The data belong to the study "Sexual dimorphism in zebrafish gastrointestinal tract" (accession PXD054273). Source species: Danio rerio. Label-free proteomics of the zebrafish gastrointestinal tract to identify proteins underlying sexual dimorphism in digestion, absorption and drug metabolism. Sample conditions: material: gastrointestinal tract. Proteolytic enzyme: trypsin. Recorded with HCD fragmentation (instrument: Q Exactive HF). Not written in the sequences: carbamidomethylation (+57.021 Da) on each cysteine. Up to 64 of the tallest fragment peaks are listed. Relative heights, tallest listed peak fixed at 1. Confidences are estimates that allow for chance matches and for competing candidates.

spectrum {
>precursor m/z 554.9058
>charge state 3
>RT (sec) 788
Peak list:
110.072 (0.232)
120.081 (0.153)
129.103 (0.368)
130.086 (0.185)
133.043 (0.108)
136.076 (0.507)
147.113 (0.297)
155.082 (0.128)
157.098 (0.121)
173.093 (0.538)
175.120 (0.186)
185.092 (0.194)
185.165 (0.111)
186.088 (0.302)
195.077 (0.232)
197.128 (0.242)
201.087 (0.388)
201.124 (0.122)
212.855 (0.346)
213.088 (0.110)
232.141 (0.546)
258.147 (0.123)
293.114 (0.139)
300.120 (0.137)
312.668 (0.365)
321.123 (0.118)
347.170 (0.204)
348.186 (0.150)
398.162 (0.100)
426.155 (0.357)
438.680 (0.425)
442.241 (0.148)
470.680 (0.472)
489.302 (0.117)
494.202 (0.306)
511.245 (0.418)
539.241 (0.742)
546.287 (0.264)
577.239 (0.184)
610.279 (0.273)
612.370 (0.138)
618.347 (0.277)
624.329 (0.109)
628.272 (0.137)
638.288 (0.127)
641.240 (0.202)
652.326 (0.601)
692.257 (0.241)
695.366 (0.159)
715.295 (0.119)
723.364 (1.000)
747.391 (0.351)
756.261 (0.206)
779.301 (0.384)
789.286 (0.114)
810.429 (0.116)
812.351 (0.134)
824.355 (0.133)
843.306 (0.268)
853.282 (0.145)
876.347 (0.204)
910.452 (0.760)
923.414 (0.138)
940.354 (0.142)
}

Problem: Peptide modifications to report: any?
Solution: Yes. The peptide carries the following: oxidation on M11 and oxidation on M12.

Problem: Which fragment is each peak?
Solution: 110.072 is imm(H), 133.043 is imm(C(cam)), 175.120 is y1, 232.141 is y2, 300.120 is int PSD, 321.123 is y5++, 347.170 is y3, 398.162 is a4, 426.155 is b4, 438.680 is y8-CH4SO++, 470.680 is y8++, 494.202 is y4, 511.245 is a5, 539.241 is b5, 577.239 is y5-CH4SO, 610.279 is y11-H2O++, 624.329 is a6, 641.240 is y5, 652.326 is b6, 695.366 is a7, 723.364 is b7, 756.261 is y6, 779.301 is y7-CH4SO, 843.306 is y7, 940.354 is y8

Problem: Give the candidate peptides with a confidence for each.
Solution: AGCHIIAPSDM(+15.99)M(+15.99)DGR
Chance of being right: 0.99

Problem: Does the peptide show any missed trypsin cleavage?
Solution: It has none.